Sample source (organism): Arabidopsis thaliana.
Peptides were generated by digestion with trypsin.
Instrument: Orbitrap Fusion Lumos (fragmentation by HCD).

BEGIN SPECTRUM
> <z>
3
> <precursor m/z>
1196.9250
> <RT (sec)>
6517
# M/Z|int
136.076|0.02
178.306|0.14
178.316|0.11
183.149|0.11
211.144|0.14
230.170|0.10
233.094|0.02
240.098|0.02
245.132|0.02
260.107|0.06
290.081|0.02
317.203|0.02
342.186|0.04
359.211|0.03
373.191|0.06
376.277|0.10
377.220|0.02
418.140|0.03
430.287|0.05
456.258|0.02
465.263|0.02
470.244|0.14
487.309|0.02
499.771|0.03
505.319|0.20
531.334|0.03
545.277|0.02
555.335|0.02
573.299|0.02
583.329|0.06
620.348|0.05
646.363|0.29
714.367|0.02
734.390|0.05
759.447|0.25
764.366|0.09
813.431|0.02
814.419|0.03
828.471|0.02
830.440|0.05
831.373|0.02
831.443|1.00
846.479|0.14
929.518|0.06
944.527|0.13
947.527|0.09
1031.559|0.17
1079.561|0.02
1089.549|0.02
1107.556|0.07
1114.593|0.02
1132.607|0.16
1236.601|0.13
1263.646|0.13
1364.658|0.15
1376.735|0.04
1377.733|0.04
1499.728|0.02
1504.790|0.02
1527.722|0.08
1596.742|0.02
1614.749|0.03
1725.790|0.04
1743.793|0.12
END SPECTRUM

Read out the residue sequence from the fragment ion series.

Taking the precursor at m/z 1196.9250 with its charge of 3+, we get a neutral mass of 3587.753 Da.

y-ion series, C-terminus onward, starting at 19.018 (water plus a proton):
y1 376.277: +357.259 = K(+229.16)
y2 505.319: +129.042 = E
y3 620.348: +115.029 = D
y4 734.390: +114.042 = N
y5 831.443: +97.053 = P
y6 944.527: +113.084 = L/I
y7 1031.559: +87.032 = S
y8 1132.607: +101.048 = T
y9 1263.646: +131.039 = M
y10 1376.735: +113.089 = L/I
y11 1504.790: +128.055 = Q
From: last y ion; to: whole peptide (MH+); difference: 2083.97 = a gap (residues unknown)

Reading the b ions from the N-terminus, with a proton (1.007) as the start:
b1 317.203: +316.196 = S with the terminal +229.16
b2 430.287: +113.084 = L/I
b3 531.334: +101.047 = T
b4 646.363: +115.029 = D
b5 759.447: +113.084 = L/I
b6 846.479: +87.032 = S
b7 947.527: +101.048 = T
b8 1107.556: +160.029 = C(+57.02)
b9 1236.601: +129.045 = E
b10 1364.658: +128.057 = Q
b11 1527.722: +163.064 = Y
b12 1614.749: +87.027 = S
b13 1743.793: +129.044 = E

Across the two ladders, b 1743.793 to the complement of y 1504.790: 341.18 = a gap (residues unknown)

The steps fix [TMT6plex]-SLTDLSTC[Carbamidomethyl]EQYSE[341.18]QLMTSLPNDEK[TMT6plex], where a mass stands for residues that they leave open. Read L as L or I.

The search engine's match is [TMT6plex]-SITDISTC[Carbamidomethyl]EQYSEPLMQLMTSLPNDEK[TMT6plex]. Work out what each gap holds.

341.18: PLM, 341.177 by calculation
Whole peptide: calculated 3587.745 Da, measured 3587.753.

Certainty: firm, 99%
Ions assigned: 376.28 = y1 | 505.32 = y2 | 620.35 = y3 | 734.39 = y4 | 831.44 = y5 | 944.53 = y6 | 1031.56 = y7 | 1132.61 = y8 | 1263.65 = y9 | 1376.74 = y10 | 1504.79 = y11 | 317.20 = b1 | 430.29 = b2 | 531.33 = b3 | 646.36 = b4 | 759.45 = b5 | 846.48 = b6 | 947.53 = b7 | 1107.56 = b8 | 1236.60 = b9 | 1364.66 = b10 | 1527.72 = b11 | 1614.75 = b12 | 1743.79 = b13 | 487.31 = y2-H2O | 813.43 = y5-H2O | 814.42 = y5-NH3 | 1114.59 = y8-H2O | 828.47 = b6-H2O | 929.52 = b7-H2O | 1089.55 = b8-H2O | 1596.74 = b12-H2O | 1725.79 = b13-H2O | 1079.56 = a8 | 1499.73 = a11 | 183.15 = int(PL-CO) | 211.14 = int(PL) | 233.09 = int(MT) | 245.13 = int(LM) | 260.11 = int(MQ) | 290.08 = int(C[Carbamidomethyl]E) | 342.19 = int(PLM) | 373.19 = int(LMQ) | 418.14 = int(C[Carbamidomethyl]EQ) | 470.24 = int(PLMQ) | 583.33 = int(PLMQL) | 714.37 = int(PLMQLM) | 136.08 = Imm-Y | 230.17 = whole tag | 1377.73 = y10 M+1